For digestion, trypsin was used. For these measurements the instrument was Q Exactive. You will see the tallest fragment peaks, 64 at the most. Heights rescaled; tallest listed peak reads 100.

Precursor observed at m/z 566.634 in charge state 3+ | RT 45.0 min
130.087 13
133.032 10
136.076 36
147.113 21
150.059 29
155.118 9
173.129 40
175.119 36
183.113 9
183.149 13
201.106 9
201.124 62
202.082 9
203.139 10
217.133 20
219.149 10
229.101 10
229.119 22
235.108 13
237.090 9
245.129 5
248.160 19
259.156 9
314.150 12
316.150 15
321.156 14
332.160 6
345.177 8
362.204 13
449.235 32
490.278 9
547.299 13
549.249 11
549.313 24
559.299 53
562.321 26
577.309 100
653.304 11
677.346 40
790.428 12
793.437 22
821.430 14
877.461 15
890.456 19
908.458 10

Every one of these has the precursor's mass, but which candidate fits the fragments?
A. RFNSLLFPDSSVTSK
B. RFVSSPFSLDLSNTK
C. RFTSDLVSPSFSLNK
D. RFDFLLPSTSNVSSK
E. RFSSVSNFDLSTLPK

Candidate B.

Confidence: 99%
Peak assignments:
- 147.113: y1+
- 248.160: y2+
- 362.204: y3+
- 449.235: y4+
- 562.321: y5+
- 677.346: y6+
- 790.428: y7+
- 877.461: y8+
- 490.278: b4+
- 577.309: b5+
- 821.430: b7+
- 908.458: b8+
- 130.087: y1-NH3+
- 345.177: y3-NH3+
- 559.299: b5-H2O+
- 890.456: b8-H2O+
- 549.313: a5+
- 793.437: a7+
- 173.129: internal-SL-CO
- 183.113: internal-SL-H2O
- 201.124: internal-SL
- 202.082: internal-SN
- 217.133: internal-PF-CO
- 229.119: internal-LD
- 235.108: internal-FS
- 245.129: internal-PF
- 314.150: internal-SPF-H2O
- 316.150: internal-SLD
- 332.160: internal-SPF